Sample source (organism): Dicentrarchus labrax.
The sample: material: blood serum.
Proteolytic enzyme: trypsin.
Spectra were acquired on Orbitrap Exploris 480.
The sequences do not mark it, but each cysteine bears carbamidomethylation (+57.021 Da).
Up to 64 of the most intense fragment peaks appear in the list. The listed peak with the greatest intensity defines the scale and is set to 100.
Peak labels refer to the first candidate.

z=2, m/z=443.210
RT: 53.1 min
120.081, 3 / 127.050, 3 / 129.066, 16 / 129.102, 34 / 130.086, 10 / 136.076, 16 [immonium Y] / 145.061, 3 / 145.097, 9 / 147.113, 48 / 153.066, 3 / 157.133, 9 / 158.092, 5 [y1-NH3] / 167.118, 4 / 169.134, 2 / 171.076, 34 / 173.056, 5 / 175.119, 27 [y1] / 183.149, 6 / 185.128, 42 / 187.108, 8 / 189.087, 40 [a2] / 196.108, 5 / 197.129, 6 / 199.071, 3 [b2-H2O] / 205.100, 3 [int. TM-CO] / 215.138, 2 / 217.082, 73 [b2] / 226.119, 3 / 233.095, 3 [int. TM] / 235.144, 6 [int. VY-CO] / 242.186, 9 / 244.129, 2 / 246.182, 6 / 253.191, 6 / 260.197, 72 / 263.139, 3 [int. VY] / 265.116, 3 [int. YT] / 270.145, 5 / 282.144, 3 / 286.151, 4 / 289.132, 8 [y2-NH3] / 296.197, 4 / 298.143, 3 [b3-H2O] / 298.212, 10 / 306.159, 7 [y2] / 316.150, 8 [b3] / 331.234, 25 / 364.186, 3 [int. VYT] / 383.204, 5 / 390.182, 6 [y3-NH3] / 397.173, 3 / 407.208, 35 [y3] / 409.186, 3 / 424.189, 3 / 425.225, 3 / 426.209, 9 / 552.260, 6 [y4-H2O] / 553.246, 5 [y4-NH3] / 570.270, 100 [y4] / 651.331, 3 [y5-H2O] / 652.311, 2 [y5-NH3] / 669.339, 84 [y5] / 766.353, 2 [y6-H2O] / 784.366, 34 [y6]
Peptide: TDVYTMR
Est. probability: 99%
Molecular formula: C37H60N10O13S; Monoisotopic mass: 884.4062 Da; Matched intensity: 53%; Backbone bonds with an ion: 6 of 6; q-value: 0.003; Specificity: one end was not made by the enzyme